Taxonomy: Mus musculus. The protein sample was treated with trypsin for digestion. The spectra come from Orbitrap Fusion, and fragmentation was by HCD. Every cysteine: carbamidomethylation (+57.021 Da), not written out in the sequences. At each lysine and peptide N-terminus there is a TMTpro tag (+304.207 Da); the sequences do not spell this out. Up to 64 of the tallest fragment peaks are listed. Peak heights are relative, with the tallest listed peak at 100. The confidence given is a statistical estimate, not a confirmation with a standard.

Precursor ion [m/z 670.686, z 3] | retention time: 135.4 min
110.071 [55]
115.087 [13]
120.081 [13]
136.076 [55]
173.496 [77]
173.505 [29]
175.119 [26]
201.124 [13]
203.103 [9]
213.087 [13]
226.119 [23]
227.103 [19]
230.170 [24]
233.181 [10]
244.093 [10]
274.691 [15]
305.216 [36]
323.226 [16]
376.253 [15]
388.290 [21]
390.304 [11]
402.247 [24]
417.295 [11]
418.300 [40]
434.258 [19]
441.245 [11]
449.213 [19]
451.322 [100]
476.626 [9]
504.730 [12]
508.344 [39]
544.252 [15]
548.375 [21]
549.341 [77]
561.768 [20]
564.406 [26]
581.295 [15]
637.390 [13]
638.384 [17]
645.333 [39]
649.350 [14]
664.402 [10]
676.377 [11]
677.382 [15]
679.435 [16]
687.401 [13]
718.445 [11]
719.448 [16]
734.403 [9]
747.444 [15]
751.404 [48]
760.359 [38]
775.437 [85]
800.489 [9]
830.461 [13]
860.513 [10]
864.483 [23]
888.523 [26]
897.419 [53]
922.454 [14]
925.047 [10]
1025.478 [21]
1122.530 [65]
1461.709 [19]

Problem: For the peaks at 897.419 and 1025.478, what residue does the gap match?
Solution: Spacing 128.059 -> glutamine (Q), residue mass 128.059.

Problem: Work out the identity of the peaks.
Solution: y1 +R (175.119) | y3 +NL (402.247) | y5 +QD (645.333) | y6 +D (760.359) | y7 +H (897.419) | y7^2+ (449.213) | y8 +Q (1025.478) | y9 +P (1122.530) | y9^2+ (561.768) | y12 +PEL (1461.709) | b1 +L (418.300) | b2 +M (549.341) | b4 +PE (775.437) | b5 +L (888.523) | y8-NH3^2+ (504.730) | a1 (390.304) | a4 (747.444) | immonium H (110.071) | tag ion (305.216)

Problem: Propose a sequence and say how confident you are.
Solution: LMPELPQHDQDNLR
Estimated confidence: 0.99

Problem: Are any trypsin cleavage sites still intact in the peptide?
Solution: No missed cleavages.

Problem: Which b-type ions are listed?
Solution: b1, b2, b4 and b5.

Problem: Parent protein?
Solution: E3 ubiquitin-protein ligase listerin (Ltn1, Q6A009), residues 1409 to 1422.